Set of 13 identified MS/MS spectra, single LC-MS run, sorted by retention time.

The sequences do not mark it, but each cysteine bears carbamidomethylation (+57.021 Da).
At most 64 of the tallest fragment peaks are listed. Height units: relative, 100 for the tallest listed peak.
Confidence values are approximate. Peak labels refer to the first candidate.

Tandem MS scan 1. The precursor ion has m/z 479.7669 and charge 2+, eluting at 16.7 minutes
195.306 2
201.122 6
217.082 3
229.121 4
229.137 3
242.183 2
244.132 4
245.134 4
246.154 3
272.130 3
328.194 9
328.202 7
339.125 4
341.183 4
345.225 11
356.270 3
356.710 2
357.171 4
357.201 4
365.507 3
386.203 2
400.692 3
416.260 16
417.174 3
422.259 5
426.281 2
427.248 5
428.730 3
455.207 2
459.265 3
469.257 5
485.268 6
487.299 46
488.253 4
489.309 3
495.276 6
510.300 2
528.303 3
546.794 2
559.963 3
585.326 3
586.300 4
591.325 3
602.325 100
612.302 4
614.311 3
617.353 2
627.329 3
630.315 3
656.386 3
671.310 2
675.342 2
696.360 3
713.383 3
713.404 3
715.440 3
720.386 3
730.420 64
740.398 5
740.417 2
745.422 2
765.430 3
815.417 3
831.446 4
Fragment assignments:
ion	m/z
y2	246.154
y3	345.225
y4	416.260
y5	487.299
y6	602.325
y7	730.420
y8++	422.259
b2	229.121
b6	614.311
b7	713.383
b7++	357.201
y3-NH3	328.202
y7-NH3	713.404
y7-H2O++	356.710
b4-NH3	455.207
b7-NH3	696.360
a2	201.122
internal KDAA	386.203
Peptide call: DLKDAAVAR
Conf.: confident
Other contenders: none in contention
Explained intensity: 65% | Protein: Protein YhfA (yhfA, P0ADX3)

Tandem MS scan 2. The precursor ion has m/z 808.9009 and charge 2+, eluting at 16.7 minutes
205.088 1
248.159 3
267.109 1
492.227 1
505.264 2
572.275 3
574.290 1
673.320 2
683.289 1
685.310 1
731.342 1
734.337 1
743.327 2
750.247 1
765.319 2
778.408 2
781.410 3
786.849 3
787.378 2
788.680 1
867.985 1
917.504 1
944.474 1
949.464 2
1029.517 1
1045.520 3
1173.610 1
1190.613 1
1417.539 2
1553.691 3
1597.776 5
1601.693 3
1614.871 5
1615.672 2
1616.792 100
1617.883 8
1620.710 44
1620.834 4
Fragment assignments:
ion	m/z
y2	248.159
y4	505.264
y6	781.410
y7	944.474
y8	1045.520
y9	1173.610
b7	572.275
b8	673.320
b10	949.464
b13++	685.310
parent	1616.792
Peptide call: GGGSANKTYLYQETK
Conf.: probable
Other contenders: none in contention
Explained intensity: 55%

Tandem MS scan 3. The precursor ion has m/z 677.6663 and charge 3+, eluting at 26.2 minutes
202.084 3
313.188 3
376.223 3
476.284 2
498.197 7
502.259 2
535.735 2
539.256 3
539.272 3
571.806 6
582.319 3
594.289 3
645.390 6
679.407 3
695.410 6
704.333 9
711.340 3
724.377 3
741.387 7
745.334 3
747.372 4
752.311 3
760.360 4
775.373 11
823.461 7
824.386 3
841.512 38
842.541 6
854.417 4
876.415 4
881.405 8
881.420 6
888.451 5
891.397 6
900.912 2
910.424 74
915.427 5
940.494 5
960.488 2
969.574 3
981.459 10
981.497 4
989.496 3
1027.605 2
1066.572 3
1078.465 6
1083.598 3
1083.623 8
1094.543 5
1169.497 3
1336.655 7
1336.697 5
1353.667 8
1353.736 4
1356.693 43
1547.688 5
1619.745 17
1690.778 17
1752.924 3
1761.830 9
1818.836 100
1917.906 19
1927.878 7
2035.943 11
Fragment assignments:
ion	m/z
y8	891.397
y15	1619.745
y16	1690.778
y17	1761.830
y17++	881.420
y18	1818.836
y19	1917.906
b10	940.494
y18-H2O++	900.912
Peptide call: LVGAAAERGDSLDACAELGR
Conf.: probable
Other contenders: none in contention
Explained intensity: 31% | Protein: PEP-dependent dihydroxyacetone kinase, dihydroxyacetone-binding subunit DhaK (dhaK, P76015)

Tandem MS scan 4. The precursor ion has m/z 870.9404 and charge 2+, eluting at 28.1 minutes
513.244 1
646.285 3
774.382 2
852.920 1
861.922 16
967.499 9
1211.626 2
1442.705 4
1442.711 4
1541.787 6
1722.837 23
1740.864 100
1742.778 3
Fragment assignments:
ion	m/z
y8	967.499
y12	1442.711
y13	1541.787
b6	646.285
b7	774.382
b5-H2O	513.244
parent	1740.864
Peptide call: QAVTMDKPFLNAYSR
Conf.: probable
Other contenders: none in contention
Explained intensity: 72% | Protein: Malate synthase A (aceB, P08997)

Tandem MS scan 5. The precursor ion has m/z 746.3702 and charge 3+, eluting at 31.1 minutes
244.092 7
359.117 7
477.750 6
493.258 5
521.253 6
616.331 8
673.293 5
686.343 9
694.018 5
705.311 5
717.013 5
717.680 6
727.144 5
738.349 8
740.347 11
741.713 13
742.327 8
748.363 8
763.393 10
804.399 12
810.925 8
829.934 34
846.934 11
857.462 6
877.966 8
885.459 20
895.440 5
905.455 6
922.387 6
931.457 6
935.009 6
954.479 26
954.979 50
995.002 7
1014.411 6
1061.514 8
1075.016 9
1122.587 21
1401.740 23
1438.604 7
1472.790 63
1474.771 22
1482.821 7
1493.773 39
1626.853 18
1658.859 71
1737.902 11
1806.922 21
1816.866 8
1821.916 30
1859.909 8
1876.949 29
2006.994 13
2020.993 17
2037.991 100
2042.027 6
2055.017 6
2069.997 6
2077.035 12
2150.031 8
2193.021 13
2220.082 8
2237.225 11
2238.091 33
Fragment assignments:
ion	m/z
y13	1401.740
y14	1472.790
y15	1658.859
y15++	829.934
y16	1821.916
y17++	954.979
y18	2037.991
y19-NH3++	1075.016
Peptide call: AQESYWAGNSTREELLAVGR
Conf.: probable
Other contenders: none in contention
Explained intensity: 39% | Protein: 5-methyltetrahydropteroyltriglutamate--homocysteine methyltransferase (metE, Q8X8L5)

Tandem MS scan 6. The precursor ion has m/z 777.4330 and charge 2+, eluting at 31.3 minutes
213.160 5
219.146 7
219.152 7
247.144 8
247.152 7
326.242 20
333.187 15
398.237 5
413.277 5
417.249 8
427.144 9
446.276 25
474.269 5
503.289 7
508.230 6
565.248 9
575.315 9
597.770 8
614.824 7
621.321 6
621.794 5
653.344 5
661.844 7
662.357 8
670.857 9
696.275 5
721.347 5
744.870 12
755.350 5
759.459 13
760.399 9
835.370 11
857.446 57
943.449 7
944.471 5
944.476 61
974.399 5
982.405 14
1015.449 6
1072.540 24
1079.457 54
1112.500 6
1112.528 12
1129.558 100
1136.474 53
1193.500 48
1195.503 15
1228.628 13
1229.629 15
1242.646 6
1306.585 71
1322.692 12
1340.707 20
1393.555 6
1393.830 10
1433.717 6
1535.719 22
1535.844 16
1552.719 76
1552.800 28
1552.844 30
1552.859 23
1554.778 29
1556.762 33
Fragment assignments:
ion	m/z
y3	333.187
y4	446.276
y5	575.315
y7	760.399
y8	857.446
y9	944.476
y10	1072.540
y11	1129.558
y12	1228.628
y12++	614.824
b2	213.160
b3	326.242
y11-NH3	1112.528
y13-H2O++	662.357
internal LVGQ	398.237
y12 isotope	1229.629
Peptide call: VLLVGQSPNAELSAR
Conf.: confident
Other contenders: none in contention
Explained intensity: 33% | Protein: Outer membrane lipoprotein DolP (dolP, P64598)
Another precursor seems to contribute: FVIGGPM[Oxidation]GDCGLTGR/2 at m/z 776.86, with b2 247.144, b4 417.249, b5 474.269, y8 835.370, y9 982.405, y10 1079.457, y12 1193.500, y13 1306.585

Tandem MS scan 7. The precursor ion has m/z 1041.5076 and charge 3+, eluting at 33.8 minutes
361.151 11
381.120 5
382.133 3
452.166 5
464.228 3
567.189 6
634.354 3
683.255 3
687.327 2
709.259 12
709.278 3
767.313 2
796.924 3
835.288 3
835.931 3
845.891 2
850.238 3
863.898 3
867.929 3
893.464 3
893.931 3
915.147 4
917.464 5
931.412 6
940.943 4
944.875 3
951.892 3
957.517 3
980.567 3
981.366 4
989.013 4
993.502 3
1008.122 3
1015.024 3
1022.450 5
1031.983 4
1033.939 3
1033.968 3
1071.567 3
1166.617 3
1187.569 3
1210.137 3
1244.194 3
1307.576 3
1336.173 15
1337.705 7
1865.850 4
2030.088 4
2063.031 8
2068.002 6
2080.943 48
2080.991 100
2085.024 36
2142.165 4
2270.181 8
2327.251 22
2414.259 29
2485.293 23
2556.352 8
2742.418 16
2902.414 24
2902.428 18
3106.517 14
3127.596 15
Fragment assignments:
ion	m/z
y17++	957.517
y18++	1015.024
y19	2142.165
y19++	1071.567
y20	2270.181
y21	2327.251
y22	2414.259
y23	2485.293
y24	2556.352
y25++	1336.173
y26	2742.418
y27	2902.428
b3	381.120
b4	452.166
b5	567.189
b7	709.259
b10	981.366
b9-H2O	835.288
Peptide call: GYCADAASGQLDLNNPLIKHDLENPTAPK
Conf.: probable
Other contenders: none in contention
Explained intensity: 33% | Protein: D-mannonate oxidoreductase (uxuB, P39160)

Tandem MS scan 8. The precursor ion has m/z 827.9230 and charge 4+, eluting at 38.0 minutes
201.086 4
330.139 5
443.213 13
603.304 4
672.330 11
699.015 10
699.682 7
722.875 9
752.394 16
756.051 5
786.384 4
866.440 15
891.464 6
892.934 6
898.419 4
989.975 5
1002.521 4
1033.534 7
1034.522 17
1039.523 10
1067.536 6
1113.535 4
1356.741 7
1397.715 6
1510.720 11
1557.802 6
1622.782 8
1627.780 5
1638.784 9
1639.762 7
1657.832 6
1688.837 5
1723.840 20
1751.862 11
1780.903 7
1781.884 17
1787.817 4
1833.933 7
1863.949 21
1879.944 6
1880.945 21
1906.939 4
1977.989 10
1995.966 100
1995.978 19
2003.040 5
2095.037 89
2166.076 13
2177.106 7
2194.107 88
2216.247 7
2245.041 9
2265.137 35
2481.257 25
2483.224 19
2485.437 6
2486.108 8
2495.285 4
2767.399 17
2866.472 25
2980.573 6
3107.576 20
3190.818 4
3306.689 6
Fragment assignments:
ion	m/z
y6	752.394
y7	866.440
y9	1034.522
y13	1510.720
y14	1638.784
y15	1751.862
y21	2495.285
y24	2767.399
y25	2866.472
b2	201.086
b4	443.213
b13++	722.875
b14	1557.802
b16-NH3++	891.464
Peptide call: AEEIVASNPEKYLLLQQFSNPANPEIHEK
Conf.: probable
Other contenders: none in contention
Explained intensity: 19% | Protein: Cysteine synthase A (cysK, P0ABK6)

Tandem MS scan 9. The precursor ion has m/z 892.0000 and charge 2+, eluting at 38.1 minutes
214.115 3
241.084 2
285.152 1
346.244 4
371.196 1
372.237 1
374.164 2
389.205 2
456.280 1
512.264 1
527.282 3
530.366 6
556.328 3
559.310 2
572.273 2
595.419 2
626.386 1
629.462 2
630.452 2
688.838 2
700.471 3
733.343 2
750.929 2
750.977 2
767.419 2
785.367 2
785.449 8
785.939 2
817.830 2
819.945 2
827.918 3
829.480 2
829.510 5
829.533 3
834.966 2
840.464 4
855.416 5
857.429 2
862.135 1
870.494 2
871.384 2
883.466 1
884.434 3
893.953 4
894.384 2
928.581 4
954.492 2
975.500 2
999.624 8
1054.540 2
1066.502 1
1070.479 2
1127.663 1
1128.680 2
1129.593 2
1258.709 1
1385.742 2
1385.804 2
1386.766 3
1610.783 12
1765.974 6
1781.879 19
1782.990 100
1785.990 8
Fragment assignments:
ion	m/z
y3	346.244
y5	530.366
y7	700.471
y8	829.510
y9	928.581
y10	999.624
y11	1127.663
y13	1385.742
y15++	785.449
y16++	834.966
b2	214.115
b3	285.152
b5	527.282
b8	855.416
b9	954.492
y9-NH3++	456.280
b10-NH3	1066.502
parent	1782.990
Peptide call: NVALEEQAVEAVLAKAK
Conf.: confident
Other contenders: none in contention
Explained intensity: 55% | Protein: Trigger factor (tig, P0A851)

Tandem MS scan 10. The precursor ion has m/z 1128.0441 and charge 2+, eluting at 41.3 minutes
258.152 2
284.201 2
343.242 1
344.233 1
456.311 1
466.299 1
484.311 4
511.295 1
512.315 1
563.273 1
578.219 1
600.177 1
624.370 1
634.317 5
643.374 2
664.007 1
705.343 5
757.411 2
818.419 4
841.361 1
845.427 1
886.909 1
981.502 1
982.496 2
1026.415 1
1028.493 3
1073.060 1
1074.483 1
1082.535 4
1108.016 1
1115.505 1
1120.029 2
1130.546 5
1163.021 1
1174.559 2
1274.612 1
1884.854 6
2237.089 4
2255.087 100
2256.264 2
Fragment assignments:
ion	m/z
y5	563.273
y7	705.343
y8	818.419
y9	981.502
y10	1082.535
y18	1884.854
b5	484.311
b8	757.411
b11	1074.483
b13	1274.612
b5-H2O	466.299
b7-H2O	624.370
parent	2255.087
Peptide call: SLGLISADSDDVTYIAADEATK
Conf.: probable
Other contenders: none in contention
Explained intensity: 73% | Protein: Bacterial microcompartment shell protein EutL (eutL, P76541)

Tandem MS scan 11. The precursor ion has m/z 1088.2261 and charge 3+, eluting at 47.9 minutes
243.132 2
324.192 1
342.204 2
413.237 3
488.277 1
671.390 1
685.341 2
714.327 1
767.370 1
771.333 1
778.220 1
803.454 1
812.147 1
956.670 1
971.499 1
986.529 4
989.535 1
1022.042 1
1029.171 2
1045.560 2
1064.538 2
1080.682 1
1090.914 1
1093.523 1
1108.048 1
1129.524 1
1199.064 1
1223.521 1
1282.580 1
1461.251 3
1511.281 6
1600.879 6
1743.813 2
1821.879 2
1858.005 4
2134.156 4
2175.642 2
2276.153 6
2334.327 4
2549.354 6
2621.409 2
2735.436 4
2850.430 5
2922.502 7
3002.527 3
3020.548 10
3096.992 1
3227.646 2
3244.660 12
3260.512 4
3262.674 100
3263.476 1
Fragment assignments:
ion	m/z
y5	488.277
y15	1600.879
y18	1858.005
y20	2134.156
y24	2549.354
y26	2735.436
y27	2850.430
y28++	1461.251
y29	3020.548
b2	243.132
b3	342.204
b4	413.237
b7	714.327
b11	1129.524
b22	2276.153
y7-NH3	685.341
y29-H2O	3002.527
b3-H2O	324.192
parent	3262.674
Peptide call: ELVADDATNTVYISGIGKESVIWVVDGGNIK
Conf.: probable
Other contenders: none in contention
Explained intensity: 69% | Protein: Uncharacterized protein YncE (yncE, P76116)

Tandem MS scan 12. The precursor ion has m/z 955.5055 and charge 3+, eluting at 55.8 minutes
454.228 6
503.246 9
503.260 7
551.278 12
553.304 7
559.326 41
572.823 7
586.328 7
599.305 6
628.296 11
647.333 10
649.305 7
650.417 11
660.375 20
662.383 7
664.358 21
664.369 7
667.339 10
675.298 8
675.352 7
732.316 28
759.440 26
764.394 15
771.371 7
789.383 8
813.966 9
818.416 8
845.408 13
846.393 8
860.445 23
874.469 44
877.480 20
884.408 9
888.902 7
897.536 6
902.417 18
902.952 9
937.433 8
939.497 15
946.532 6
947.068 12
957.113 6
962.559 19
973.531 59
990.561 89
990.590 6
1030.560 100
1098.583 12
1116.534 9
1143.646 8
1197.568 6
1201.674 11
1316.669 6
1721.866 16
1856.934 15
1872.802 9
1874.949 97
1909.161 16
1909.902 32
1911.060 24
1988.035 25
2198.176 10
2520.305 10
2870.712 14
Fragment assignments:
ion	m/z
y5	559.326
y6	660.375
y7	759.440
y8	874.469
y9	973.531
y10	1030.560
y11	1143.646
y18	1874.949
y19	1988.035
y21	2198.176
b5	553.304
b6	667.339
b7	764.394
b8	877.480
b9	990.561
b16	1721.866
y18-H2O	1856.934
y24-H2O	2520.305
b8-NH3	860.445
internal ENPI	454.228
internal PYIE	503.246
internal PENPI	551.278
internal PENPII	664.369
internal PYIEGD	675.298
Peptide call: LNVPENPIIPYIEGDGIGVDVTPAMLK
Conf.: probable
Other contenders: none in contention
Explained intensity: 60% | Protein: Isocitrate dehydrogenase [NADP] (icd, P08200)

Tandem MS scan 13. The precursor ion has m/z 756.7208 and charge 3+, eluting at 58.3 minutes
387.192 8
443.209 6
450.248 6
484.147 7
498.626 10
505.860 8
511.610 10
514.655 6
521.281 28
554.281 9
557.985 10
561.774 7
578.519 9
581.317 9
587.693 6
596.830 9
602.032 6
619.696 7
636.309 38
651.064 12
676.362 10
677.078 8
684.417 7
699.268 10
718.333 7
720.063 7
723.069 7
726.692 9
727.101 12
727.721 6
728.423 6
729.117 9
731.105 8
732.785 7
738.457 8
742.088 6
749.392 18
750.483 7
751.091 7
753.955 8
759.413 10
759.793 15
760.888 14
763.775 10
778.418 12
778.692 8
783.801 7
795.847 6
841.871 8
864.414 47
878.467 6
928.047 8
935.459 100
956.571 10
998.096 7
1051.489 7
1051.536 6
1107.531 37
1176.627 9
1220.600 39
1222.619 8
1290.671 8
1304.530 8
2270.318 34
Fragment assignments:
ion	m/z
y4	450.248
y5	521.281
y6	636.309
y7	749.392
y8	864.414
y9	935.459
y11++	581.317
b7	778.418
b10	1107.531
b11	1220.600
Peptide call: LHIGLEDVDDLIADLDAGFAR
Conf.: probable
Other contenders: none in contention
Explained intensity: 42% | Protein: Cystathionine beta-lyase MetC (metC, P06721)

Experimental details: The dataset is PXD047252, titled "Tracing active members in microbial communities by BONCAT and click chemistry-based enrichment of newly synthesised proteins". Species listed for the study: Saccharomyces cerevisiae and Escherichia coli str. K-12 substr. W3110. Sample conditions: extract: newly synthesised protein eluate (amino acid-blocked streptavidin beads). Digestion of the proteins employed trypsin. Acquired on Bruker Daltonics timsTOF series.